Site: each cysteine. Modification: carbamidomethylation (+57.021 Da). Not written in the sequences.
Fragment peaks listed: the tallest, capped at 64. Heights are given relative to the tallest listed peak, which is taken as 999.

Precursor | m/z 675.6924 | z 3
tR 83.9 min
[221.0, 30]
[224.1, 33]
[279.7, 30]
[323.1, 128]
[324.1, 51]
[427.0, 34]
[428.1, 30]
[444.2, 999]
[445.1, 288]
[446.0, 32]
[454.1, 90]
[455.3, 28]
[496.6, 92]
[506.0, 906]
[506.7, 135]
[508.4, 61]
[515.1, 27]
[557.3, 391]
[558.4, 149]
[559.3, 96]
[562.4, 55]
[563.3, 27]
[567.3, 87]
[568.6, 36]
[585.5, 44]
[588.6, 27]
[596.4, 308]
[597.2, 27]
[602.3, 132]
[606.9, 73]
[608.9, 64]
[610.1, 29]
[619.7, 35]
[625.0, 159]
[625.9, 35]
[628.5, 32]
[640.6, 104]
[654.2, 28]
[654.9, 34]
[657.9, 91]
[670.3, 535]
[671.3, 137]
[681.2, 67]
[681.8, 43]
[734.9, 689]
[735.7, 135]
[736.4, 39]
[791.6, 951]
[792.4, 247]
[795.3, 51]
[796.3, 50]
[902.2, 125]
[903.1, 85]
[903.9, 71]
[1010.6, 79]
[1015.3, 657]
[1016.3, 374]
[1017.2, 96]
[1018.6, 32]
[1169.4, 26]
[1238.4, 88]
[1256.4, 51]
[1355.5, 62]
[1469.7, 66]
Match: GYPPSGDEVIPGSVLLPATR
Probability correct: 0.90
Elemental formula: C91H145N23O29
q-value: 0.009
Protein match: Uncharacterized protein (PMACD_LOCUS12373, A0A821VVD4)
Measured neutral mass: 2024.055 Da
Peptide ends: one end was not made by the enzyme
Order taken from the database: G1-Y2, P3-V9, P11-G12, P17-R20
Identified fragments:
444.2,y4
791.6,b16^2
506.0,y10^2
734.9,b15^2
1015.3,b10
670.3,y6
557.3,y5
1016.3,b10 isotope
445.1,y4 isotope
558.4,y5 isotope
671.3,y6 isotope
902.2,b9
496.6,y10-18^2
1238.4,b13-18
1010.6,y10
1355.5,b14
562.4,y11^2
1256.4,b13
619.7,b13-18^2
221.0,b2
1169.4,b12

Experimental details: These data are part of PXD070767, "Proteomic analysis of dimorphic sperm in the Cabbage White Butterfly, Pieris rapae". The sample was prepared from Pieris rapae rapae. The sample: health: wild-caught adult male. The protease used was trypsin. Run on Orbitrap Fusion Lumos, fragmented with CID. Low-resolution MS/MS; allow 0.5 m/z on fragment masses.